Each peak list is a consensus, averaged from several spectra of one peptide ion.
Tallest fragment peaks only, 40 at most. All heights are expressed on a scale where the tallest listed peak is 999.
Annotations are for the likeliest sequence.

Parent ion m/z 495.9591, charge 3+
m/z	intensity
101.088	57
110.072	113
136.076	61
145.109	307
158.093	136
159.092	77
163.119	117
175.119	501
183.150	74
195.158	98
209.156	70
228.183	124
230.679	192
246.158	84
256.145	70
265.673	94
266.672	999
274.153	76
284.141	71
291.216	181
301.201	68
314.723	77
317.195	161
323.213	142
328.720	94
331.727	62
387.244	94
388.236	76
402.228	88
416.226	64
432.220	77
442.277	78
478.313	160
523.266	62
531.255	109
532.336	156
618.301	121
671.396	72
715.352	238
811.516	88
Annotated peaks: intact tag 145.109; y1-NH3 158.093; y1 175.119; a1 246.158; b1 274.153; a2 317.195; a3 388.236; b5++ 402.228; b3 416.226; y4 442.277; y7++ 478.313; b4 531.255
Putative peptide: [iTRAQ4plex]-EAADK[iTRAQ4plex]LQGPLR
Conf.: very high
Alternative assignments: nothing close
Modified residues: an iTRAQ 4-plex tag on the N-terminus and an iTRAQ 4-plex tag on K5 | Formula: C59[13C]6H112N18[15N]2O19 | Monoisotopic mass: 1484.8555 Da | Explained intensity: 33% | Backbone bonds with an ion: 6 of 10 | Protein match: Magnesium-protoporphyrin IX monomethyl ester [oxidative] cyclase, chloroplastic (CRD1, Q9M591) | Residues: 119-129 | Species: Arabidopsis thaliana

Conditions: The sample was sourced from Arabidopsis thaliana. Ions fragmented via HCD.